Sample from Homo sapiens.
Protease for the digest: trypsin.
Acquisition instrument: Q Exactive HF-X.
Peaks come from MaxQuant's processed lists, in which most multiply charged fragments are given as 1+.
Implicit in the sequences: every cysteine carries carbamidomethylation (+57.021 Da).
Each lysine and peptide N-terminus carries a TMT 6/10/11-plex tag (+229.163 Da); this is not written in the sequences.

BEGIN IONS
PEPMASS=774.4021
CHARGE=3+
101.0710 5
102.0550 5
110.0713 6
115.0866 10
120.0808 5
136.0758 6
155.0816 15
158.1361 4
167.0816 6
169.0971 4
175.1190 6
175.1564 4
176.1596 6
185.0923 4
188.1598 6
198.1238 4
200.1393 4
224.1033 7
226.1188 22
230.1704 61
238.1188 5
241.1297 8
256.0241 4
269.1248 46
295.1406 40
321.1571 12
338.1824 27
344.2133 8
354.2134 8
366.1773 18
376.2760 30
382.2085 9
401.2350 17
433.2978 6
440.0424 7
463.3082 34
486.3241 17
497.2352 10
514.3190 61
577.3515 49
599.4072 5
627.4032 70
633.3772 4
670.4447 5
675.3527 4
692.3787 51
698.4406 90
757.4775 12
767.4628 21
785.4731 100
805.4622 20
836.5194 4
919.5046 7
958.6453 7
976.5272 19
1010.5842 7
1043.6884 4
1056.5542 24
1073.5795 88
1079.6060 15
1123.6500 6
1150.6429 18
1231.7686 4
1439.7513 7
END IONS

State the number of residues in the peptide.
Number of residues: 18.

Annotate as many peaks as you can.
376.2760  y1
463.3082  y2
577.3515  y3
692.3787  y4
805.4622  y5
919.5046  y6
976.5272  y7
1073.5795  y8
344.2133  b1
401.2350  b2
514.3190  b3
627.4032  b4
698.4406  b5
785.4731  b6
1010.5842  b8
675.3527  y4-NH3
338.1824  y4-NH3(2+)
1056.5542  y8-NH3
767.4628  b6-H2O
1079.6060  b9-H3PO4
1150.6429  b10-H3PO4
486.3241  a3
599.4072  a4
670.4447  a5
757.4775  a6
155.0816  internal PG
167.0816  internal SP-H2O
169.0971  internal AP
185.0923  internal SP
198.1238  internal PQ-CO
226.1188  internal PQ
269.1248  internal PGN
382.2085  internal PGNL
497.2352  internal PGNLD
101.0710  imm Q
230.1704  intact tag

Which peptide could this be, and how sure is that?
NGILASPQS(+79.97)APGNLDNSK - near certain, 98%